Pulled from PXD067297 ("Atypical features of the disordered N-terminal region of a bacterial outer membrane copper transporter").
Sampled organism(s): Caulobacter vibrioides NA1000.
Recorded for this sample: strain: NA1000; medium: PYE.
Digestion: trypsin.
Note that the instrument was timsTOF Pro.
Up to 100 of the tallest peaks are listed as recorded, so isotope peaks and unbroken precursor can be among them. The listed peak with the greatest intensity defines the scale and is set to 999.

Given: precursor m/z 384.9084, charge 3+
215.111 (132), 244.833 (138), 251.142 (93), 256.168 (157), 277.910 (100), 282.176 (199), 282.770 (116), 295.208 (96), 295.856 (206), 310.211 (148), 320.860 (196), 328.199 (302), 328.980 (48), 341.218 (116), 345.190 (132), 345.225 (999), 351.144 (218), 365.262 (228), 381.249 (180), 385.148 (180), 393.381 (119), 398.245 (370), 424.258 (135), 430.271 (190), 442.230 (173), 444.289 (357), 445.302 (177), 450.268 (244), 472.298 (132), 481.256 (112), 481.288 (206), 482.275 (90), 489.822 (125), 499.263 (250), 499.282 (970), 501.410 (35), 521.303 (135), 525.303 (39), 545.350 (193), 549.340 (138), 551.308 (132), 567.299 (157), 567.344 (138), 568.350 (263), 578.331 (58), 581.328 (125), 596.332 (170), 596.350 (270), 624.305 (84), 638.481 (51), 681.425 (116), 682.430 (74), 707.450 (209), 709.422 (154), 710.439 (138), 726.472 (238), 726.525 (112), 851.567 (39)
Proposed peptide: GELKAPIVIGR (good)
Formula: C52H93N15O14 | Calculated monoisotopic mass: 1151.7026 Da | Precursor error: +0.6 ppm | Matched intensity: 38% | Cleavages seen: 4 of 10 | Species: Caulobacter vibrioides | Order not fixed by the main ion series: G1-A5, I9-R11
Labelled peaks: 345.225 y3, 444.289 y4, 499.282 b5, 596.332 b6, 709.422 b7, 215.111 y2-NH3, 328.199 y3-NH3, 578.331 b6-H2O, 481.288 b10-NH3^2, 681.425 a7, 282.176 int API, 310.211 int PIV, 381.249 int APIV, 682.430 a7 13C